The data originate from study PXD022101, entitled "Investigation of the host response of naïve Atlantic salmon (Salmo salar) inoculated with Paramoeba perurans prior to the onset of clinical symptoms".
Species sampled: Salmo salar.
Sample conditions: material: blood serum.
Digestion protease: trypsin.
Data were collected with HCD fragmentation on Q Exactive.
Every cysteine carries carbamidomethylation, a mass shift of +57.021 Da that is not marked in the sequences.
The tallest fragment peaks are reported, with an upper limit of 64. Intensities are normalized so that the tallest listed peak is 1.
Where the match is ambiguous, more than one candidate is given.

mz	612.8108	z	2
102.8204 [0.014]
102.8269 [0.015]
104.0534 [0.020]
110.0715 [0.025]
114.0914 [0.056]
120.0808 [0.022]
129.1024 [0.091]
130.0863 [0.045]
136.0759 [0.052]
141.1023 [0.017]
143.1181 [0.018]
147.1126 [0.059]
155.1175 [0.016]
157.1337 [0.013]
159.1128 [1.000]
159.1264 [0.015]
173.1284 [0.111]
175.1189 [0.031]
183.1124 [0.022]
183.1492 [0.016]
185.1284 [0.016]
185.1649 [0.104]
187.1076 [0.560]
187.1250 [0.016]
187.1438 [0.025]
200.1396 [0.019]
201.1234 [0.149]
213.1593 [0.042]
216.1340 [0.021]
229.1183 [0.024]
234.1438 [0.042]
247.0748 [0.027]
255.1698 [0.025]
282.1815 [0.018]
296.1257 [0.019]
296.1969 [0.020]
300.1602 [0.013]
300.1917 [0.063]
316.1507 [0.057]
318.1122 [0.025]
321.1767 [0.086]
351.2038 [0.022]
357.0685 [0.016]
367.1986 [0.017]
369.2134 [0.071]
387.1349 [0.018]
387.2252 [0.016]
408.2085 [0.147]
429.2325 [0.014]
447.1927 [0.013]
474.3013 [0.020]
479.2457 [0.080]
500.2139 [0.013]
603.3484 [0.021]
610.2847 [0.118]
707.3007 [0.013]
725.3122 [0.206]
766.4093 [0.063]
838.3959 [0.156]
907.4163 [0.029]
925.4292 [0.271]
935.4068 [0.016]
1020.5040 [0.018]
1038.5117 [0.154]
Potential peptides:
- SVLSIDMASSSK | 0.99
Modifications: none | Chemical formula: C50H89N13O20S | Theoretical neutral mass: 1223.6068 Da | Precursor mass error: +0.2 ppm | Protein: Uncharacterized protein (LOC106570873, A0ABM3CXL7) | Location: 1392-1403 | Species: Salmo salar | Measured neutral mass: 1223.607 Da
Assignments:
102.8204 [0.014] (?)
102.8269 [0.015] (?)
104.0534 [0.020] (M immonium)
110.0715 [0.025] (?)
114.0914 [0.056] (?)
120.0808 [0.022] (?)
129.1024 [0.091] (y1-H2O)
130.0863 [0.045] (y1-NH3)
136.0759 [0.052] (?)
141.1023 [0.017] (?)
143.1181 [0.018] (?)
147.1126 [0.059] (y1)
155.1175 [0.016] (?)
157.1337 [0.013] (?)
159.1128 [1.000] (a2)
159.1264 [0.015] (?)
173.1284 [0.111] (LS-CO internal)
175.1189 [0.031] (?)
183.1124 [0.022] (LS-H2O internal)
183.1492 [0.016] (?)
185.1284 [0.016] (?)
185.1649 [0.104] (VL-CO internal)
187.1076 [0.560] (b2)
187.1250 [0.016] (?)
187.1438 [0.025] (?)
200.1396 [0.019] (?)
201.1234 [0.149] (LS internal)
213.1593 [0.042] (VL internal)
216.1340 [0.021] (y2-H2O)
229.1183 [0.024] (ID internal)
234.1438 [0.042] (y2)
247.0748 [0.027] (DM internal)
255.1698 [0.025] (?)
282.1815 [0.018] (b3-H2O)
296.1257 [0.019] (?)
296.1969 [0.020] (?)
300.1602 [0.013] (?)
300.1917 [0.063] (b3)
316.1507 [0.057] (SID internal)
318.1122 [0.025] (DMA internal)
321.1767 [0.086] (y3)
351.2038 [0.022] (?)
357.0685 [0.016] (?)
367.1986 [0.017] (?)
369.2134 [0.071] (b4-H2O)
387.1349 [0.018] (?)
387.2252 [0.016] (b4)
408.2085 [0.147] (y4)
429.2325 [0.014] (LSID internal)
447.1927 [0.013] (SIDM internal)
474.3013 [0.020] (?)
479.2457 [0.080] (y5)
500.2139 [0.013] (?)
603.3484 [0.021] (?)
610.2847 [0.118] (y6)
707.3007 [0.013] (y7-H2O)
725.3122 [0.206] (y7)
766.4093 [0.063] (?)
838.3959 [0.156] (y8)
907.4163 [0.029] (y9-H2O)
925.4292 [0.271] (y9)
935.4068 [0.016] (?)
1020.5040 [0.018] (y10-H2O)
1038.5117 [0.154] (y10)